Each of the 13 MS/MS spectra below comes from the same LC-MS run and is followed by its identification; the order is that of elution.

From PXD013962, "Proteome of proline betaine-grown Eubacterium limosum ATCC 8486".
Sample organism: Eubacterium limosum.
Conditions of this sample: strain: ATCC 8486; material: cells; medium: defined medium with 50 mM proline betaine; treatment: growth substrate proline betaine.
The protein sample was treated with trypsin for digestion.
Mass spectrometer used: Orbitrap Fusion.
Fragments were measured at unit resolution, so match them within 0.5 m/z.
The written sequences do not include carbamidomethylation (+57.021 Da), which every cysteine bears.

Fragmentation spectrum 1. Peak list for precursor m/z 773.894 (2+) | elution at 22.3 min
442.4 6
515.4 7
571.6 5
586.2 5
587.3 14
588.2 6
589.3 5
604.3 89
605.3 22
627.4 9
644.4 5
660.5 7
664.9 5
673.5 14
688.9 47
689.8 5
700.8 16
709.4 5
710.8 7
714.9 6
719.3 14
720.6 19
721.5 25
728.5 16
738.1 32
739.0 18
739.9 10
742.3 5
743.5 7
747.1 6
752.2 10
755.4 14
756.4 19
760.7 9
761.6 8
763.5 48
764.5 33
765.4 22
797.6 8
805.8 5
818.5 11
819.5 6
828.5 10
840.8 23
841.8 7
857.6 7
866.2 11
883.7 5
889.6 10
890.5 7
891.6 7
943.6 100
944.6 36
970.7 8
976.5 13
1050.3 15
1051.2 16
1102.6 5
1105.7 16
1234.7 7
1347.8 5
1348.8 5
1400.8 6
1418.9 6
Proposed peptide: KAIEESGIDPSCIK (confident, 99%)
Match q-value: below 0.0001
Annotation:
- 442.4: b4+
- 587.3: y5-NH3+
- 588.2: y5-NH3+ isotope
- 604.3: y5+
- 605.3: y5+ isotope
- 644.4: b12++
- 719.3: y6+
- 828.5: b8+
- 889.6: y8+
- 890.5: y8+ isotope
- 943.6: b9+
- 944.6: b9+ isotope
- 976.5: y9+
- 1105.7: y10+
- 1234.7: y11+
- 1347.8: y12+
- 1348.8: y12+ isotope

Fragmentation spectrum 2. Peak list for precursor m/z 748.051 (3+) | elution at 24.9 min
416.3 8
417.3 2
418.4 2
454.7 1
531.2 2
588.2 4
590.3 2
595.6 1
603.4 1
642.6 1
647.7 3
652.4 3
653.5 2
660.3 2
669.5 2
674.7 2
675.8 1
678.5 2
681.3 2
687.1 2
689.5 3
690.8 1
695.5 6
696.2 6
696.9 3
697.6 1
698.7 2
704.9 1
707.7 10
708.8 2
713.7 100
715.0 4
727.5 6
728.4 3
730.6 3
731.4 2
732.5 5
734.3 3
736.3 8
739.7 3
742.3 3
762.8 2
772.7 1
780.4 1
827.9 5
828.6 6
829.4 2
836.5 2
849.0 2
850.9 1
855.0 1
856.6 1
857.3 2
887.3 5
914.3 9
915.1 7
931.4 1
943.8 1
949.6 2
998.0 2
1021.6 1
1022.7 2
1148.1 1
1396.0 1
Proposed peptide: YGHRPIALIGGGTTM[+15.9949]IGDPSGR (probable, 90%)
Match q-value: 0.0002
Annotation:
- 416.3: y4+
- 417.3: y4+ isotope
- 647.7: b13++
- 742.3: precursor-H2O+++
- 827.9: b16++
- 914.3: b18++

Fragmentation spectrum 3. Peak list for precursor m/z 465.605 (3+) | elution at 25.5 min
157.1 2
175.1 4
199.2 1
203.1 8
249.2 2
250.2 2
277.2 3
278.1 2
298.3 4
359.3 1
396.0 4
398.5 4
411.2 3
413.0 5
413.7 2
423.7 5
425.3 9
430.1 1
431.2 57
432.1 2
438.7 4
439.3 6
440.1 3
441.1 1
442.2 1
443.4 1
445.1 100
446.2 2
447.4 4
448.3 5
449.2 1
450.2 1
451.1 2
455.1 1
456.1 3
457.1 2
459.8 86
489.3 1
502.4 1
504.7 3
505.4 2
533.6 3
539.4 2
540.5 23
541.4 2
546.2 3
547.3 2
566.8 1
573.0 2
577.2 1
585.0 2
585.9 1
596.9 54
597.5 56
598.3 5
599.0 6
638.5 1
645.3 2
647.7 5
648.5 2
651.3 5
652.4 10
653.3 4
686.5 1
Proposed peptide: TTIALHIVAEAQK (confident, 99%)
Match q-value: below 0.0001
Annotation:
- 175.1: a2+
- 203.1: b2+
- 425.3: b8++
- 448.3: y8++
- 459.8: precursor-H2O+++
- 540.5: y10++
- 546.2: y5+
- 596.9: y11++

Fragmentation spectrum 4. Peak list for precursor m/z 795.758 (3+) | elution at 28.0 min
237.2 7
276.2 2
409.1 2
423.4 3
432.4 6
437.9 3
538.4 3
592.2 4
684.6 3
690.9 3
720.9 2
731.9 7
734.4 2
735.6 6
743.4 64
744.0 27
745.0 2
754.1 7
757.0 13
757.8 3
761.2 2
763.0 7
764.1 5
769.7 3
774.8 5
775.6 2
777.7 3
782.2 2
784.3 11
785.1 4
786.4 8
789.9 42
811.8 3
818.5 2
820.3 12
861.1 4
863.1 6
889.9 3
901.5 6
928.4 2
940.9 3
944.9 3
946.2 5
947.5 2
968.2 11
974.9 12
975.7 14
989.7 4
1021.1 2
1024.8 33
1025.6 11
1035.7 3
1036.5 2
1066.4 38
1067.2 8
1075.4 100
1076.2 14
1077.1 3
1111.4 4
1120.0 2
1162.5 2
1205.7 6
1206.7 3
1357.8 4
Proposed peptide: VHTVGNAIMSGIGIGDKPVTGYAK (confident, 99%)
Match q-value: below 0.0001
Annotation:
- 237.2: b2+
- 731.9: y15++
- 735.6: y7+
- 757.0: y23-H2O+++
- 789.9: precursor-H2O+++
- 974.9: b20++ or y20++
- 1024.8: y21++
- 1035.7: y10+
- 1036.5: y10+ isotope
- 1066.4: y22-H2O++
- 1075.4: y22++
- 1205.7: y12+
- 1206.7: y12+ isotope

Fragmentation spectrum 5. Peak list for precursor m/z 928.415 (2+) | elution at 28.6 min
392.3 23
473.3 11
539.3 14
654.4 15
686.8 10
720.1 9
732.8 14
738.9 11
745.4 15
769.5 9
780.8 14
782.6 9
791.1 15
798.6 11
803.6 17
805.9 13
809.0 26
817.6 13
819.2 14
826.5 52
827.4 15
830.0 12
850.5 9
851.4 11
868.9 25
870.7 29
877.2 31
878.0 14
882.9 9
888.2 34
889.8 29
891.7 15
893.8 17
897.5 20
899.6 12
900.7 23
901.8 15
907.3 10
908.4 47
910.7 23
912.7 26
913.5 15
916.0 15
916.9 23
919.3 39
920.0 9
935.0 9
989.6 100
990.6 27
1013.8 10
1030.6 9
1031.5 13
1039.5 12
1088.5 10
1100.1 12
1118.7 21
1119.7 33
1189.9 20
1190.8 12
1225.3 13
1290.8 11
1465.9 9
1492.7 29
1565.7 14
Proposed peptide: YSISDTAEYGDYVTGSK (confident, 99%)
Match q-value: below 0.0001
Annotation:
- 392.3: y4+
- 473.3: y5-H2O+
- 654.4: y6+
- 769.5: y7+
- 803.6: y15++
- 826.5: y8+
- 827.4: y8+ isotope
- 919.3: precursor-H2O++
- 989.6: y9+
- 990.6: y9+ isotope
- 1030.6: b9+
- 1118.7: y10+
- 1290.8: y12+
- 1492.7: y14+
- 1565.7: b14+

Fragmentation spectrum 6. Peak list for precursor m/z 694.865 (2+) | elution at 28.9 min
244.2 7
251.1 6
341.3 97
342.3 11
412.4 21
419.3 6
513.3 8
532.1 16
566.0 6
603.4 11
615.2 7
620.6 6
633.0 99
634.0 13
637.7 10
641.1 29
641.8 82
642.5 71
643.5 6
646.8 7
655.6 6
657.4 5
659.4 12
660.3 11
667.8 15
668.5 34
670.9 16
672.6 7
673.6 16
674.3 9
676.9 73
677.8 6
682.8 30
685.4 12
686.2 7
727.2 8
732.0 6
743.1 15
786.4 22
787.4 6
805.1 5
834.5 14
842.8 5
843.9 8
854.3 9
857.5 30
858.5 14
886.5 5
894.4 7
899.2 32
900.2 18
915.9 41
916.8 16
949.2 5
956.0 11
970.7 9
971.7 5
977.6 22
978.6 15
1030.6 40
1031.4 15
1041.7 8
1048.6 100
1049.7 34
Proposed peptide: FAEAIACLTAPPK (confident, 99%)
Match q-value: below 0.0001
Annotation:
- 244.2: y2+
- 341.3: y3+
- 412.4: y4+
- 419.3: b4+
- 513.3: y5+
- 603.4: b6+
- 786.4: y7+
- 787.4: y7+ isotope
- 857.5: y8+
- 970.7: y9+
- 971.7: y9+ isotope
- 977.6: b9+
- 978.6: b9+ isotope
- 1030.6: b10-H2O+
- 1031.4: b10-H2O+ isotope
- 1041.7: y10+
- 1048.6: b10+
- 1049.7: b10+ isotope

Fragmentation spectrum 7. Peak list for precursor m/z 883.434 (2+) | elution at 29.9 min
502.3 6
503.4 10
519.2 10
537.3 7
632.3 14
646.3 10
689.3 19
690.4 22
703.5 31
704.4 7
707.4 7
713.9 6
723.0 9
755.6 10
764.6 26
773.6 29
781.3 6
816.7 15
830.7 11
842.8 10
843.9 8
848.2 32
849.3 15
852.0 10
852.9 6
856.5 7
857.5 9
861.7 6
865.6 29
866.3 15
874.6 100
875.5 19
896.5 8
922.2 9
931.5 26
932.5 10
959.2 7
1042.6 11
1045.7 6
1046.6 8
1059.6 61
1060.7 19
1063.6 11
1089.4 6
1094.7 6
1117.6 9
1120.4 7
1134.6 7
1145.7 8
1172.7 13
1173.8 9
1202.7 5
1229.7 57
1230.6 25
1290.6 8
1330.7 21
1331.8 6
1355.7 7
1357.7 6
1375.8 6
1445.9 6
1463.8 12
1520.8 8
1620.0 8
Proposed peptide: GYTNTGIQDIAEEAGVK (confident, 99%)
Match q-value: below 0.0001
Annotation:
- 503.4: y5+
- 519.2: b5-H2O+
- 537.3: b5+
- 632.3: y6+
- 689.3: b7-H2O+
- 690.4: b7-NH3+
- 703.5: y7+
- 704.4: y7+ isotope
- 707.4: b7+
- 713.9: y14-H2O++
- 723.0: y14++
- 764.6: y15-H2O++
- 773.6: y15++
- 816.7: y8+
- 874.6: precursor-H2O++
- 931.5: y9+
- 1042.6: y10-NH3+
- 1045.7: b10-H2O+
- 1046.6: b10-NH3+
- 1059.6: y10+
- 1060.7: y10+ isotope
- 1063.6: b10+
- 1117.6: b11-NH3+
- 1134.6: b11+
- 1172.7: y11+
- 1173.8: y11+ isotope
- 1229.7: y12+
- 1230.6: y12+ isotope
- 1330.7: y13+
- 1331.8: y13+ isotope
- 1375.8: b13-NH3+
- 1445.9: b14-H2O+
- 1463.8: b14+
- 1520.8: b15+
- 1620.0: b16+

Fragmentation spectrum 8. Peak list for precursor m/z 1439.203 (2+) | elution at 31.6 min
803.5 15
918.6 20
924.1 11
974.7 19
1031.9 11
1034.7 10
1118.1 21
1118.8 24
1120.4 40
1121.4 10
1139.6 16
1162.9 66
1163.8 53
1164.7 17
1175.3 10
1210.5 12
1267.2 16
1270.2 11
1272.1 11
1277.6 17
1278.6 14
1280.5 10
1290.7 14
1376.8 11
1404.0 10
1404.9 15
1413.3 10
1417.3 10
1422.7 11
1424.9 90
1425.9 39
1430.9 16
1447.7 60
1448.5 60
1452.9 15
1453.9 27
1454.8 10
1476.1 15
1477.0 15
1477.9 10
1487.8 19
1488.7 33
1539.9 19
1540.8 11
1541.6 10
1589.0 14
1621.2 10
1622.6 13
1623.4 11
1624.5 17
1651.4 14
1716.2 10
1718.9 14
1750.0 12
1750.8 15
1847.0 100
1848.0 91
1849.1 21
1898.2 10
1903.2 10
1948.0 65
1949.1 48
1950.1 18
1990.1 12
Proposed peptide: SLTILDTADTPPIYVEDDDKSNEAVR (probable, 90%)
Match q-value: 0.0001
Annotation:
- 803.5: y7+
- 918.6: y8+
- 924.1: y16++
- 974.7: y17++
- 1118.1: y20++
- 1277.6: y11+
- 1278.6: y11+ isotope
- 1376.8: y12+
- 1539.9: y13+
- 1540.8: y13+ isotope
- 1750.0: y15+
- 1750.8: y15+ isotope
- 1847.0: y16+
- 1848.0: y16+ isotope
- 1948.0: y17+
- 1949.1: y17+ isotope

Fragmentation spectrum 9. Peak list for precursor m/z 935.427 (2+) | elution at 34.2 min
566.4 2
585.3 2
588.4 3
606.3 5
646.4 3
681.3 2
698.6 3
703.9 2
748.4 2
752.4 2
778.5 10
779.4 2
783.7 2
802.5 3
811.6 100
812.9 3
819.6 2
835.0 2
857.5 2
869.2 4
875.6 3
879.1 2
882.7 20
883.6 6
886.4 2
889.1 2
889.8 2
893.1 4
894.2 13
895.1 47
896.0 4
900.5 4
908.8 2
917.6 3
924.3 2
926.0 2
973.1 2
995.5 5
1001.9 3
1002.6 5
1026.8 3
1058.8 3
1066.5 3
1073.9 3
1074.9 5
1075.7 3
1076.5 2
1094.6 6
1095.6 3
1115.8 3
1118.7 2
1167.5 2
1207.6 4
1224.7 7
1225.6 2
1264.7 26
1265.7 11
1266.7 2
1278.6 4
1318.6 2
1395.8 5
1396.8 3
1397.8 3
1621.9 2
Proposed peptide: TFPEMPTAGWADEYVR (confident, 99%)
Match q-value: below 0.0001
Annotation:
- 566.4: y4+
- 588.4: b5-H2O+
- 606.3: b5+
- 681.3: y5+
- 752.4: y6+
- 811.6: y14++
- 857.5: b8-H2O+
- 875.6: b8+
- 995.5: y8+
- 1066.5: y9+
- 1118.7: b10+
- 1167.5: y10+
- 1264.7: y11+
- 1265.7: y11+ isotope
- 1395.8: y12+
- 1396.8: y12+ isotope
- 1621.9: y14+

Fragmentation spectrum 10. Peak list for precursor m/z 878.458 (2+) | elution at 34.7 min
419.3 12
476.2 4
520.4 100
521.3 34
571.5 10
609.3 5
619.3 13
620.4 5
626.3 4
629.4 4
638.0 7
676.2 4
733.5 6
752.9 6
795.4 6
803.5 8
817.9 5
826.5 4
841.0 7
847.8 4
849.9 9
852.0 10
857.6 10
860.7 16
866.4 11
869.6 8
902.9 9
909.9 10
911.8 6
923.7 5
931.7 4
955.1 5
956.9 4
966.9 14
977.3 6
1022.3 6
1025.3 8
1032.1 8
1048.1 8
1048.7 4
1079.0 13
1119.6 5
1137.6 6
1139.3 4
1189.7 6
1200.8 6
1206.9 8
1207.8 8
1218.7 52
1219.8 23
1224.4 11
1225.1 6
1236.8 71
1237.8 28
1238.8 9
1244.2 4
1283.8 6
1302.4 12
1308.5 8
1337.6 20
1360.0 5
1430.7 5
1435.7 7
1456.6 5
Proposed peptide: STIFTGSCVALVTPFR (probable, 90%)
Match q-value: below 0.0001
Annotation:
- 419.3: y3+
- 520.4: y4+
- 521.3: y4+ isotope
- 619.3: y5+
- 620.4: y5+ isotope
- 803.5: y7+
- 869.6: precursor-H2O++
- 1119.6: b11-H2O+
- 1137.6: b11+
- 1189.7: y11-NH3+
- 1206.9: y11+
- 1218.7: b12-H2O+
- 1219.8: b12-H2O+ isotope
- 1236.8: b12+
- 1237.8: b12+ isotope
- 1337.6: b13+

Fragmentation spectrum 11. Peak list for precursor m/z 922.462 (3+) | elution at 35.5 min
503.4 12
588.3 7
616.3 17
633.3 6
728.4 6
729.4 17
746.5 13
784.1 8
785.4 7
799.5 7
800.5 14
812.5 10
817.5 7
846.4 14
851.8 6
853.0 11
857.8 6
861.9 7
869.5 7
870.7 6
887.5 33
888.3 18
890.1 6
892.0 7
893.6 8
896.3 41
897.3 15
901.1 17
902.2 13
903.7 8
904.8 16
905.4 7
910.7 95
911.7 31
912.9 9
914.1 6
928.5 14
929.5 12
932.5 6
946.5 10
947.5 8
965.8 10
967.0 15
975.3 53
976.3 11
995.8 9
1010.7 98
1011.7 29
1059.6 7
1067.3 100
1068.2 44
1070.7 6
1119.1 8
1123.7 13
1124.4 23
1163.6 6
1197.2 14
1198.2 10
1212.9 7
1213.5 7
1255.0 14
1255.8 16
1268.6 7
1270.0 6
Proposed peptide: QEDFILAEPVGSCTDLVSTIMKPSK (probable, 90%)
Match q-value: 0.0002
Annotation:
- 616.3: b5-NH3+
- 633.3: b5+
- 728.4: b6-H2O+
- 729.4: b6-NH3+
- 746.5: b6+
- 784.1: y14++
- 799.5: b7-H2O+
- 800.5: b7-NH3+
- 812.5: y15++
- 817.5: b7+
- 853.0: y16-H2O++
- 861.9: y16++
- 910.7: y17++
- 928.5: b8-H2O+
- 946.5: b8+
- 947.5: b8+ isotope
- 975.3: y18++
- 1010.7: y19++
- 1067.3: y20++
- 1123.7: y21++
- 1197.2: y22++
- 1255.0: y23++
- 1268.6: b12-H2O+

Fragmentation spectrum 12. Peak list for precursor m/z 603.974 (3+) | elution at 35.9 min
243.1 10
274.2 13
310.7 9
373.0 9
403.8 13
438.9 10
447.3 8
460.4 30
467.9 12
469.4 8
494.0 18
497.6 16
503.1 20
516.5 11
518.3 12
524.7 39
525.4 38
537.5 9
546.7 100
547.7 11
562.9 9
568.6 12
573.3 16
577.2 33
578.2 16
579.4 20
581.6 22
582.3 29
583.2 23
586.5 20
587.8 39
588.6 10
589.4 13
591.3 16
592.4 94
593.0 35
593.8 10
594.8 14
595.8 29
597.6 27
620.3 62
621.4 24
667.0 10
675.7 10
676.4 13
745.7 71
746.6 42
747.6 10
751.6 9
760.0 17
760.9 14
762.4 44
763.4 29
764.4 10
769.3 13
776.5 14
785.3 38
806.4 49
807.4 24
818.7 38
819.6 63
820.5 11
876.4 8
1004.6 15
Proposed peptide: QLPFLYNQWCSVVR (confident, 99%)
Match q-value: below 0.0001
Annotation:
- 274.2: y2+
- 438.9: b7++
- 460.4: y4+
- 467.9: y7++
- 503.1: b8++
- 524.7: y8++
- 582.3: b5-NH3+
- 595.8: b9++
- 620.3: y5+
- 621.4: y5+ isotope
- 760.0: b12-H2O++
- 762.4: b6+
- 785.3: y12++
- 806.4: y6+
- 807.4: y6+ isotope
- 818.7: b13++
- 876.4: b7+
- 1004.6: b8+

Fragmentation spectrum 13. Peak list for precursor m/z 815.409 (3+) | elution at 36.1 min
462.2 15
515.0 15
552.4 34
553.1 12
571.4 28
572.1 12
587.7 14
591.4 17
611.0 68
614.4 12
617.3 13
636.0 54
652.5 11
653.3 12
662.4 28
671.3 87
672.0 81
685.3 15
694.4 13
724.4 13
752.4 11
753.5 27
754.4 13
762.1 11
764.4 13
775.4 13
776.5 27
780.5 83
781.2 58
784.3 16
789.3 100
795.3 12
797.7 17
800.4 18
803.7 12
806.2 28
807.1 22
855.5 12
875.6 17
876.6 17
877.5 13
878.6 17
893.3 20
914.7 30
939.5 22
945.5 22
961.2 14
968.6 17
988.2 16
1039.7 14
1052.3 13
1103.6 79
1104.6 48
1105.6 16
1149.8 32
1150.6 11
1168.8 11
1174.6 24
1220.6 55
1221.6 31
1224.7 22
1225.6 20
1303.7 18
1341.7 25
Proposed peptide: GKFDFVLANMTPAIQSAETFEK (probable, 90%)
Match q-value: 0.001
Annotation:
- 611.0: y11++
- 652.5: b12-H2O++ or y12-H2O++
- 653.3: y5+
- 694.4: b6+
- 724.4: y6+
- 753.5: b14++
- 784.3: y14++
- 878.6: b8+
- 939.5: y8+
- 961.2: b18++
- 1149.8: b21++
- 1220.6: y11+
- 1221.6: y11+ isotope
- 1224.7: b11+
- 1225.6: b11+ isotope
- 1303.7: b12-H2O+ or y12-H2O+